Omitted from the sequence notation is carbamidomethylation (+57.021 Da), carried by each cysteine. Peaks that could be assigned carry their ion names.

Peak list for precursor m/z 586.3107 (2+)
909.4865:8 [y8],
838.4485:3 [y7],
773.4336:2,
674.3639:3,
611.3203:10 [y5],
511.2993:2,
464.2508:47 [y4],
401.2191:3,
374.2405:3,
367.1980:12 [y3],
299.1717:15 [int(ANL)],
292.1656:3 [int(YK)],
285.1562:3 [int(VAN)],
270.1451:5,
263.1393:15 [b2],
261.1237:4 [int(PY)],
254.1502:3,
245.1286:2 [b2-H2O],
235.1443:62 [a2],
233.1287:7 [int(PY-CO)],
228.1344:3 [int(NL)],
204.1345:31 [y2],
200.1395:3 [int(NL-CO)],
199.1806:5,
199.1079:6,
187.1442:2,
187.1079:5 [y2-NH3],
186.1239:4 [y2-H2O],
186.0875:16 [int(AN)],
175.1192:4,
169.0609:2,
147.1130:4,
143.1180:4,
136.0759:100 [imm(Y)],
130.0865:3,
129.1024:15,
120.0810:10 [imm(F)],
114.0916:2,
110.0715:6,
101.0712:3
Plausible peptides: {"YVANLFPYKG": 0.80, "YVANIFPYKG": 0.15}
Leucine and isoleucine cannot be told apart here.
Measured neutral mass: 1170.607 Da

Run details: Origin (species): Homo sapiens. Conditions of this sample: clinical group: histologically normal; time: adult; material: CD8+ T cells; extract: SDS-PAGE gel protein fractionation; method: gel fractionation, LTQ Orbitrap Velos; fraction: 13. MS/MS fragmentation: HCD.